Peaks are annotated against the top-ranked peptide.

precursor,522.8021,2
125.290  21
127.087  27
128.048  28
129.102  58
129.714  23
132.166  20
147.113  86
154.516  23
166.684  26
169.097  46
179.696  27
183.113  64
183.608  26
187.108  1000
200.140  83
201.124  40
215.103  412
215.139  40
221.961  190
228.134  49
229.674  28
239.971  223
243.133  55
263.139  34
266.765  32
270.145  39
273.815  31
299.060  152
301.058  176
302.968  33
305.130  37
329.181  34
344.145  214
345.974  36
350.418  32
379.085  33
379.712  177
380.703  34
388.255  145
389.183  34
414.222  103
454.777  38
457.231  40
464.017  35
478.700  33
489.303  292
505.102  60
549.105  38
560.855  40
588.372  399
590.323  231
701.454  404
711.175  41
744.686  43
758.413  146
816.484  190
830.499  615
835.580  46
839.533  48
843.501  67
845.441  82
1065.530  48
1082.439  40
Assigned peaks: y1-H2O (129.10), y1 (147.11), internal VT-H2O (183.11), a2 (187.11), internal VT (201.12), b2 (215.10), internal EL-CO (215.14), internal EL (243.13), internal VTGA (329.18), b3 (344.15), y4 (388.26), b4 (457.23), y5 (489.30), y6 (588.37), y7 (701.45), y8 (830.50)
Leading candidate: DVELVTGALK
How sure: almost certain, 99%
PTMs: none | Formula: C46H81N11O16 | Error: +3.2 ppm | Intensity explained: 56% | Backbone bonds with an ion: 6 of 9 | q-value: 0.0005 | Order taken from the database: D1-V2, G7-L9

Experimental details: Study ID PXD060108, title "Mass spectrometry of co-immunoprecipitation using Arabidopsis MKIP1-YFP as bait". Sample source (organism): Arabidopsis thaliana. Experimental condition: strain: Col-0; extract: anti-YFP co-immunoprecipitate. Proteolysis: trypsin. The peptides were measured on Q Exactive. Fragment m/z values are singly charged equivalents where a charge could be assigned, and as recorded otherwise.